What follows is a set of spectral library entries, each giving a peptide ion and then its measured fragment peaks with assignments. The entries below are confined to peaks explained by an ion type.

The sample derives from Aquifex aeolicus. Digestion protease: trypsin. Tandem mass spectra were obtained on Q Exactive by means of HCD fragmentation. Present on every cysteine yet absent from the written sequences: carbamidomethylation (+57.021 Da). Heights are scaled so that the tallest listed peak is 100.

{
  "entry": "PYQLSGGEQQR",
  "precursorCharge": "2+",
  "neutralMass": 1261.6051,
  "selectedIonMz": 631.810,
  "mzs": [233.128,261.123,372.176,389.184,674.326,761.354,874.436,985.473,1002.498,1165.557],
  "intensities": [70,37,17,61,44,100,72,24,56,18],
  "annotation": ["a2","b2","y7-18(2+)","b3","y6","y7","y8","y9-17","y9","y10"]
}
Reliability: 99%

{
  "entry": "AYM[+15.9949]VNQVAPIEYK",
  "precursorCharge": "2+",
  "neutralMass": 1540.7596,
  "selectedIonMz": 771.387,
  "mzs": [207.113,235.108,243.133,310.176,311.104,340.186,382.143,421.208,439.219,649.355,720.392,819.463,947.521,1061.572,1160.623],
  "intensities": [20,23,12,35,10,19,49,21,16,100,78,26,17,60,30],
  "annotation": ["a2","b2","int IE","y2","int YM[+15.9949]","int PIE","b3","y3-18","y3","y5","y6","y7","y8","y9","y10"]
}
Reliability: 99%

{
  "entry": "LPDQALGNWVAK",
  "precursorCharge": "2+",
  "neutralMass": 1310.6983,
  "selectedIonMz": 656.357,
  "mzs": [183.149,185.091,201.123,211.143,213.087,218.150,244.093,317.217,326.171,341.145,412.182,497.269,525.266,591.302,599.814,674.362,787.444,858.485,969.518,986.535,1101.572],
  "intensities": [44,25,21,32,55,63,21,25,21,42,31,21,32,29,100,79,71,63,22,24,69],
  "annotation": ["a2","int PD-28","y2-17","b2","int PD","y2","int DQ","y3","b3","int PDQ","int PDQA","a5","b5","y11-17(2+)","y11(2+)","y6","y7","y8","y9-17","y9","y10"]
}
Reliability: 99%